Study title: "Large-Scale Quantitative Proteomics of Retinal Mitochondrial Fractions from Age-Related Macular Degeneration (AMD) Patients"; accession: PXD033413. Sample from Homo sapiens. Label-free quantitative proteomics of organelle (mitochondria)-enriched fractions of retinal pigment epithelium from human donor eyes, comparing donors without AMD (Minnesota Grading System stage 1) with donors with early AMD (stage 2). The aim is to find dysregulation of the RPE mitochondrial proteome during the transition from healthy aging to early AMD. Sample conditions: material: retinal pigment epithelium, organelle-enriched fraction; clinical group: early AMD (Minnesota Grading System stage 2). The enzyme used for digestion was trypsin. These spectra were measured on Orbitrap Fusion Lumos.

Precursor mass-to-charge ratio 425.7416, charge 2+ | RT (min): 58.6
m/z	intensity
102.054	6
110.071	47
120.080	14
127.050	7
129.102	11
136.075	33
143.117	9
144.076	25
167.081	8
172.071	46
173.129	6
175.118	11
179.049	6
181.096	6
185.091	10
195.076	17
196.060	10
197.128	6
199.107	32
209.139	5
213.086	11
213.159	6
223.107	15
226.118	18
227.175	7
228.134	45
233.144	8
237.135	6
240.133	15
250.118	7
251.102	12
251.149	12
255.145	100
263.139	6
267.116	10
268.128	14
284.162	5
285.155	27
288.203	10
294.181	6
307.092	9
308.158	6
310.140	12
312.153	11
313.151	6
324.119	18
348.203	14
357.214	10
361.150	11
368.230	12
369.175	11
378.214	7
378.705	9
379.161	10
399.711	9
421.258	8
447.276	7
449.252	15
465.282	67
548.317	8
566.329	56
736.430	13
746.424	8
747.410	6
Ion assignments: {"y2+": 255.145, "y4+": 465.282, "y5+": 566.329, "imm. H": 110.071, "b2+": 172.071, "int TP": 199.107, "b3+": 285.155, "a2+": 144.076, "int TPLH": 449.252, "int PLH": 348.203, "b3-NH3+": 268.128, "y7+": 736.430, "y3+": 368.230, "int LH": 251.149, "b4-NH3+": 369.175, "y5-H2O+": 548.317, "y4++": 233.144, "int TP-H2O": 181.096, "y2-H2O+": 237.135}
Assignment: NGLTPLHV
Conf.: probable, 85%
Other candidates: NGITPLHV - unlikely, 15%
The sequence fits with Ile and with Leu.
Modified residues: none | Elemental formula: C38H63N11O11 | Error: -2.6 ppm | Precursor neutral mass: 849.469 Da